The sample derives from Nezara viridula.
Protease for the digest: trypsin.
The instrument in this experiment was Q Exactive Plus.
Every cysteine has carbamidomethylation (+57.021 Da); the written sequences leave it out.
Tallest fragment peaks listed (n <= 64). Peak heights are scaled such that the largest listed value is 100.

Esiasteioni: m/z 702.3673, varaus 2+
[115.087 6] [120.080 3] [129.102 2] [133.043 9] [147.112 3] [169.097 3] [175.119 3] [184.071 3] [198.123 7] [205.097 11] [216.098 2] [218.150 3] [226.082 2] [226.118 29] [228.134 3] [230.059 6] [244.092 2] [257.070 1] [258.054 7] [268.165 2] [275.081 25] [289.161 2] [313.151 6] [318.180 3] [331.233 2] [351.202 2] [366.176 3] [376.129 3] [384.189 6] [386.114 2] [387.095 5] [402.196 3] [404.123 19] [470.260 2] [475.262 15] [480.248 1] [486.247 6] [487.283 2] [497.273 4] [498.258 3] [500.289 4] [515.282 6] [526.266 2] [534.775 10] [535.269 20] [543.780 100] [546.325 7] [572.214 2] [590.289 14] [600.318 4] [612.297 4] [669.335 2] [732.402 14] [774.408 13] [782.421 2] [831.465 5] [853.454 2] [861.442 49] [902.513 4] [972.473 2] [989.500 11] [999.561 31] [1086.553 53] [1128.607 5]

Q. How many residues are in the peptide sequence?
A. It contains 13 residues.

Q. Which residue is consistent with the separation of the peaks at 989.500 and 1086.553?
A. The interval measures 97.053 and matches proline (P), residue mass 97.053.

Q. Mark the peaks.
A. {"175.119": "y1", "289.161": "y2", "475.262": "y4", "590.289": "y5", "774.408": "y7", "861.442": "y8", "989.500": "y9", "1086.553": "y10", "543.780": "y10^2", "600.318": "y11^2", "205.097": "b2", "318.180": "b3", "972.473": "y9-NH3", "486.247": "y9-H2O^2", "534.775": "y10-H2O^2", "535.269": "y10-NH3^2", "526.266": "b5-NH3", "198.123": "int. PQ-CO", "216.098": "int. QS", "226.118": "int. PQ", "268.165": "int. GIP", "313.151": "int. PQS", "384.189": "int. PQSA", "497.273": "int. PQSAI", "612.297": "int. PQSAID", "120.080": "imm F"}

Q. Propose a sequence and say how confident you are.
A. FGIPQSAIDSVNR
Estimated probability: 0.99
Further peaks fit a co-eluting peptide: CNEPAVWSQLAK [z=2] - y1 147.112, y2 218.150, b2 275.081, y3 331.233, b3 404.123, y5 546.325, b5 572.214, y6 732.402, y7 831.465, y8 902.513, y9 999.561, y10 1128.607